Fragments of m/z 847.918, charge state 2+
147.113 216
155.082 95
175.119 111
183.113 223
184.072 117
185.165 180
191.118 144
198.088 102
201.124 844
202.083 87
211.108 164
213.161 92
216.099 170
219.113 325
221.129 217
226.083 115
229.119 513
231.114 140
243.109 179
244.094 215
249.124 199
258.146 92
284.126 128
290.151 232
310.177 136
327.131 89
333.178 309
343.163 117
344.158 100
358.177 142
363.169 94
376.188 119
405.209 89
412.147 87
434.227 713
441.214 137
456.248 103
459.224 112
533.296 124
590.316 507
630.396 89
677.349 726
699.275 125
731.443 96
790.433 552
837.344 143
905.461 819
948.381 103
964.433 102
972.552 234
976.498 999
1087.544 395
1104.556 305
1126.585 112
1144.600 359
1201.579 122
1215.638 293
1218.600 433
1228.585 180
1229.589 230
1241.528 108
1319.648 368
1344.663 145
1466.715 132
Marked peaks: y1 (147.113) | y3 (333.178) | y4 (434.227) | y5 (533.296) | y6 (590.316) | y7 (677.349) | y8 (790.433) | y9 (905.461) | y10 (976.498) | y11 (1104.556) | y12 (1218.600) | y13 (1319.648) | y14 (1466.715) | b2 (229.119) | b3 (376.188) | y2-H2O (258.146) | y12-NH3 (1201.579) | b2-H2O (211.108) | b3-H2O (358.177) | b4-H2O (459.224) | a2 (201.124) | int TN-H2O (198.088) | int TN (216.099) | int FT-CO (221.129) | int FT-H2O (231.114) | int NQ (243.109) | int FT (249.124) | int TNQ (344.158) | int FTN (363.169)
Leading candidate: EVFTNQADLSGVTGEK
How sure: 99%
Not ruled out: nothing close
Formula: C72H115N19O28
Explained intensity: 63%
Source protein: Alpha-1-antichymotrypsin (SERPINA3, A0A6J2AZ20)
Residues: 333-348
Taxon: Zalophus californianus
Residues whose order the peaks leave open: E1-V2, G14-E15

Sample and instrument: The sample comes from Zalophus californianus. Proteomics of cerebrospinal fluid from stranded California sea lions to find candidate biomarkers of domoic acid toxicosis. Animals were grouped as acute toxicosis (n=8), chronic toxicosis (n=19) or no toxicosis (n=13), with 40 post-mortem CSF samples analysed label-free. The sample: material: cerebrospinal fluid; setting: stranded animals in rehabilitation, collected post-mortem. Proteolysis: trypsin. The data come from Orbitrap Fusion Lumos.